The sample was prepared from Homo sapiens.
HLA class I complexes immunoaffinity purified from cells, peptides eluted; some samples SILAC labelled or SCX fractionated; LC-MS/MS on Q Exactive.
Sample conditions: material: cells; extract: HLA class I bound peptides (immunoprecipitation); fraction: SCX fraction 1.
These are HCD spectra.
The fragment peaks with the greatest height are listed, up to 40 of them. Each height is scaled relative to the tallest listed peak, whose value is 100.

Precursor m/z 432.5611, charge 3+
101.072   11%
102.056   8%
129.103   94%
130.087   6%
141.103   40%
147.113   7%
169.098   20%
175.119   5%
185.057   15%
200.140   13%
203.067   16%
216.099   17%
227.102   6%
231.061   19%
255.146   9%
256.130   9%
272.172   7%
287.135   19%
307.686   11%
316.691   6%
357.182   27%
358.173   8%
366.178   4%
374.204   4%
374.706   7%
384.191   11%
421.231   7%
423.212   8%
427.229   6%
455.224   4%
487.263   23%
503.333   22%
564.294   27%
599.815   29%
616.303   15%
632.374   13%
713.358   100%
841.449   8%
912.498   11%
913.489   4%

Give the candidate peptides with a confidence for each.
PASQAKPESQPR (0.99)

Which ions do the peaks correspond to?
101.072 = Q immonium, 102.056 = E immonium, 141.103 = a2, 169.098 = b2, 175.119 = y1, 200.140 = int. AK, 216.099 = int. SQ, 227.102 = int. PE, 255.146 = y2-NH3, 256.130 = b3, 272.172 = y2, 287.135 = int. ASQ, 357.182 = y6^2+, 358.173 = int. ASQA, 366.178 = b4-H2O, 384.191 = b4, 421.231 = y7^2+, 427.229 = a5, 455.224 = b5, 487.263 = y4, 564.294 = y10^2+, 599.815 = y11^2+, 616.303 = y5, 713.358 = y6, 841.449 = y7, 912.498 = y8

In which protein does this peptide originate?
Transcription elongation factor A protein-like 3 (TCEAL3, Q969E4), residues 84 to 95 (not unique: other genes encoding it, 1).